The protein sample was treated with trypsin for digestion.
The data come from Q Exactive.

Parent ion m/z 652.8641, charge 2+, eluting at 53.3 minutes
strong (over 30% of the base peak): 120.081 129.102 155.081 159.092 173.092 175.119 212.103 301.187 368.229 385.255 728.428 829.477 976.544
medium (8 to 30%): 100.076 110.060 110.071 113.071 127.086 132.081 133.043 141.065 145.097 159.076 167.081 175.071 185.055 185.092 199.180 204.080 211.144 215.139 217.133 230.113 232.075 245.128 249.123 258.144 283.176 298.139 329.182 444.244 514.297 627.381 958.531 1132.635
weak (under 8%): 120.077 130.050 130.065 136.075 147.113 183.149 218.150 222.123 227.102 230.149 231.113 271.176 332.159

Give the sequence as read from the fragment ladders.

The precursor sits at m/z 652.8641 with charge 2+, so the neutral mass is 1303.714 Da.

For the y series, read from the C-terminus and start from water plus a proton (19.018):
y1 175.119: +156.101 = R
y3 385.255: +210.136 = a gap (could be L/I + P, in either order)
y4 514.297: +129.042 = perhaps E
y5 627.381: +113.084 = L/I
y6 728.428: +101.047 = T
y7 829.477: +101.049 = T
y8 976.544: +147.067 = F
y? 1132.635: +156.091 = a gap (could be R, or G + V, in either order)
Last y ion to MH+: 172.09 = a gap (could be A + T, in either order)

b series, read from the N-terminus, beginning at a proton (1.007):
b2 173.092: +172.085 = a gap (could be A + T, in either order)
b3 230.113: +57.021 = G
b4 329.182: +99.069 = V

The steps fix <gap 172.085>GVFTTL<gap 129.042><gap 210.136>R, where a mass stands for residues that they leave open. Read L as L or I.

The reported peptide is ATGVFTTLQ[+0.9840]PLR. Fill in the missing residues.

172.085 Da is AT, whose residues add up to 172.085.
129.042 Da is Q[+0.9840], whose residues add up to 129.043.
210.136 Da is PL, whose residues add up to 210.137.
The peptide's calculated mass is 1303.714 Da.

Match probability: 99%
Peak annotations: 976.544: y8, 212.103: b3-H2O, 120.081: immonium F, 829.477: y7, 385.255: y3, 301.187: a4, 155.081: b2-H2O, 175.119: y1, 173.092: b2, 728.428: y6, 368.229: y3-NH3, 627.381: y5, 145.097: a2, 230.113: b3, 1132.635: y10, 514.297: y4, 329.182: b4, 141.065: internal-TG-H2O, 211.144: internal-PL, 258.144: internal-TGV, 249.123: internal-FT, 159.076: internal-TG, 958.531: y8-H2O, 215.139: internal-TL, 231.113: internal-FT-H2O, 183.149: internal-PL-CO, 271.176: y2-NH3, 227.102: internal-Q[+0.9840]P